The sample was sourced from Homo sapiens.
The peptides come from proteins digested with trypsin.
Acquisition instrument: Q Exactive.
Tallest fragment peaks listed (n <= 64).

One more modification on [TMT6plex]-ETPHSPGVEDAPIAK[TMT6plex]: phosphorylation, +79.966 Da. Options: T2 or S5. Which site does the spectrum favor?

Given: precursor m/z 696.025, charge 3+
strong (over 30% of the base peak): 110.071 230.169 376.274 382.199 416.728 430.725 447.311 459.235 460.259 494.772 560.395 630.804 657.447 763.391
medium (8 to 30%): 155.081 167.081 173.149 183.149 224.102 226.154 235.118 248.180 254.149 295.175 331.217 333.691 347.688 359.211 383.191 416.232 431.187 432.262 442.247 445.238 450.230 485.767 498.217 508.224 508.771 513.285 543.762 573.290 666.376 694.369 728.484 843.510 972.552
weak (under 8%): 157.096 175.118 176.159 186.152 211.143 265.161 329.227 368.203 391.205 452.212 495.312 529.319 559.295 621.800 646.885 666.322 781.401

Site: S5. Peptide: [TMT6plex]-ETPHS[Phospho]PGVEDAPIAK[TMT6plex]. The signal assigned to b4^2+ at 347.688, b2 at 460.259 and b4 at 694.369 is compatible with S5 and not with T2.

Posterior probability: 99%
Fragment assignments: y4 = 657.447, y2 = 447.311, tag ion = 230.169, b2 = 460.259, b10-H3PO4^2+ = 630.804, b5-H3PO4^2+ = 382.199, y1 = 376.274, b7-H3PO4^2+ = 459.235, b5-H3PO4 = 763.391, b6-H3PO4^2+ = 430.725, immonium H = 110.071, y3 = 560.395, y5 = 728.484, b1 = 359.211, int. PG = 155.081, b4 = 694.369, int. PI-CO = 183.149, b9-H3PO4^2+ = 573.290, b5^2+ = 431.187, int. PH = 235.118, y6 = 843.510, b8-H3PO4^2+ = 508.771, y7 = 972.552, b7^2+ = 508.224, a4 = 666.376, b4^2+ = 347.688, int. PGVE = 383.191, int. PGVED = 498.217, int. PGV = 254.149, a1 = 331.217, a2 = 432.262, b2-H2O = 442.247, b11-H3PO4^2+ = 666.322, int. PI = 211.143, y4^2+ = 329.227, a3 = 529.319, int. GV = 157.096